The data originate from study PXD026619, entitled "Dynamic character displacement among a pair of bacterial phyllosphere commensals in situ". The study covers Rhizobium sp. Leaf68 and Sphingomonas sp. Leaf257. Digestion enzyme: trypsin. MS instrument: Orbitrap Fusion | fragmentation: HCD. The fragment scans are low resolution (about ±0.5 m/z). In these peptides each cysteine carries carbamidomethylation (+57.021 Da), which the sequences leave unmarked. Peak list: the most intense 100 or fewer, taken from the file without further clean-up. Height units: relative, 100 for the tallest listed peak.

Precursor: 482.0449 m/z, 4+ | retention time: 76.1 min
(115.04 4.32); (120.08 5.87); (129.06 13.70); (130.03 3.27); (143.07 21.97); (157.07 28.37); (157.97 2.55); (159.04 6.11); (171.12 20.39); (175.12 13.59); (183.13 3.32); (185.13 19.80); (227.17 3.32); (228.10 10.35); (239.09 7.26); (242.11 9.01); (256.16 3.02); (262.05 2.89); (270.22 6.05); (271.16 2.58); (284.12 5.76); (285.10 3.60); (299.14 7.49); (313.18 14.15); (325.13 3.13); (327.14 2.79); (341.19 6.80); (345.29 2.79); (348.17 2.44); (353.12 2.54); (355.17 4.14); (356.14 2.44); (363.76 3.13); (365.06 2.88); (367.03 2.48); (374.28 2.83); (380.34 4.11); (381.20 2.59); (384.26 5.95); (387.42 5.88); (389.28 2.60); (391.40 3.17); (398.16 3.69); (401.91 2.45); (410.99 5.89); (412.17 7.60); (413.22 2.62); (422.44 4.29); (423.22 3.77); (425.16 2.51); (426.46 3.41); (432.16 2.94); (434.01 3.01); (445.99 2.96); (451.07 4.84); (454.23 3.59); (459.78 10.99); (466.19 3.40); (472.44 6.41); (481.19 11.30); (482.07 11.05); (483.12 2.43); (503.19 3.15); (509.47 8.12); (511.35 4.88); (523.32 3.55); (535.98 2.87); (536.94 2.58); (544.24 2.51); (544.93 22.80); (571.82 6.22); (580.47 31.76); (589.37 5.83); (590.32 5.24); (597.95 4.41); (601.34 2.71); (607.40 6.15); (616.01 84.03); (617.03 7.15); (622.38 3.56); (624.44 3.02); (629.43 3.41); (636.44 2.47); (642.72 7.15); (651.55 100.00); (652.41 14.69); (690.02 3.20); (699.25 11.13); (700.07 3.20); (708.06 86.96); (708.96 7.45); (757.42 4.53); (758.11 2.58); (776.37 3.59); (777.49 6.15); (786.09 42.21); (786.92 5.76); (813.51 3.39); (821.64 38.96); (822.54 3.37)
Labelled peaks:
ion	m/z
a(2)	143.07
y(1)-H2O	157.07
b(2)	171.12
y(1)	175.12
b(3)	284.12
y(2)-H2O	313.18
b(4)	355.17
y(7)++	459.78
y(8)++	509.47
b(6)	511.35
y(9)++	544.93
y(10)++	580.47
y(11)++	616.01
b(7)	624.44
y(12)++	651.55
y(13)++	708.06
y(15)++	786.09
y(16)++	821.64
Proposed peptide: VAIAGVLAAAAVHTHLVRR, probability 99%
Calculated monoisotopic mass: 1924.1483 Da | Share of listed intensity explained: 58% | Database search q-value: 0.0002 | Stretches of unproven order: V1-A2, G5-V6, H13-R18